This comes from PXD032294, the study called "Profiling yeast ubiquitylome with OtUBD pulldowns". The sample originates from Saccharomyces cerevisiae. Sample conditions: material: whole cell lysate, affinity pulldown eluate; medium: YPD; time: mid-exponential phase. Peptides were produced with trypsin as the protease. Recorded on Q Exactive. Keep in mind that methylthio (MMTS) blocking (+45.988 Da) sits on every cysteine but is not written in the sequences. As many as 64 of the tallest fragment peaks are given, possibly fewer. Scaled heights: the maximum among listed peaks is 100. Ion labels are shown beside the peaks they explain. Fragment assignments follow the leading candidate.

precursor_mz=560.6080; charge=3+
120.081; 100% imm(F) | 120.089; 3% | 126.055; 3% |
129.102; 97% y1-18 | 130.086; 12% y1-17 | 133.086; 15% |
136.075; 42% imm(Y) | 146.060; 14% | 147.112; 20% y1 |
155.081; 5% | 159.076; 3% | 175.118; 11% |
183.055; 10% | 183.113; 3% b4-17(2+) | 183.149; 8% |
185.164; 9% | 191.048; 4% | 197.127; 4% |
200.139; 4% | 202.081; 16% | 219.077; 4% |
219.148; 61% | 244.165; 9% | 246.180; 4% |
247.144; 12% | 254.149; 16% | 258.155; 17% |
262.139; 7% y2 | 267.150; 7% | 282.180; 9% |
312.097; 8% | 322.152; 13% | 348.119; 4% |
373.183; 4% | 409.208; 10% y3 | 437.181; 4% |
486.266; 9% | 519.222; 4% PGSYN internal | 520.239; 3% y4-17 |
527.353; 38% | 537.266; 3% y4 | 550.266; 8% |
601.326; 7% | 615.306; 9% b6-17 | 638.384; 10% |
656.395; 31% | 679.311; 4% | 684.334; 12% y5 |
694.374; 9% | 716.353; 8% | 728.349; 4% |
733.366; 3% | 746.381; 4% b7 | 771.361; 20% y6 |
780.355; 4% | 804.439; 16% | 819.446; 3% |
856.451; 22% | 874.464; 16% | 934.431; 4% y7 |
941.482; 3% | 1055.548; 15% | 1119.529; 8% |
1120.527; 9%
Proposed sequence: VKPGSYNYSFQFDK
Probability: 0.99
Alternative assignments: none in contention
Mods: none
Intensity explained: 41%
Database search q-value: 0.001
Taxon: Saccharomyces cerevisiae